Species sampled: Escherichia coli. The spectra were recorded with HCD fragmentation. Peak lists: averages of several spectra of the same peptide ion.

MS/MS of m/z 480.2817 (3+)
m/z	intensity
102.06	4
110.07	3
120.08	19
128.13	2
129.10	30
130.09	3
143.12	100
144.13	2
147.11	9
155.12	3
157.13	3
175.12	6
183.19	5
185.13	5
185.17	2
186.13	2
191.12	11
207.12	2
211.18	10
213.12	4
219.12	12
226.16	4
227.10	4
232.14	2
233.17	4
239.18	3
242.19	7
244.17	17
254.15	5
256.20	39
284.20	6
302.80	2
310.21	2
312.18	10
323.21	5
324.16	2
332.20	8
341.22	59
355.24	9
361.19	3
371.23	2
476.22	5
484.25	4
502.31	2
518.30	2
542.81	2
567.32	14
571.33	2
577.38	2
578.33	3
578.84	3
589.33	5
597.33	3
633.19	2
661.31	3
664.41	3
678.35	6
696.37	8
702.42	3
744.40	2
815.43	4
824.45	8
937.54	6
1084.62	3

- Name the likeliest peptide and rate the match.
  * (cam)-LLAFLKEPEPPK, probability 99%

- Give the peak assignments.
  Imm-E (102.06) | Imm-F (120.08) | y1-H2O (129.10) | y1-NH3 (130.09) | a1 (143.12) | y1 (147.11) | internal-LA-CO (157.13) | internal-LA (185.13) | internal-AF-CO (191.12) | internal-AF (219.12) | y2-H2O (226.16) | internal-EP (227.10) | internal-LK (242.19) | y2 (244.17) | a2 (256.20) | b2 (284.20) | y3-H2O (323.21) | internal-PEP (324.16) | internal-LAF (332.20) | y3 (341.22) | b3 (355.24) | internal-LKE (371.23) | internal-KEPE (484.25) | b4 (502.31) | internal-FLKE (518.30) | y9^2+ (542.81) | y5 (567.32) | y10^2+ (578.33) | b10-H2O^2+ (589.33) | y6-H2O (678.35) | y6 (696.37) | y7 (824.45) | y8 (937.54) | y9 (1084.62)

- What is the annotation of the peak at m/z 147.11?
  For m/z 147.11, the assignment is y1: the last residue (K), charge 1+.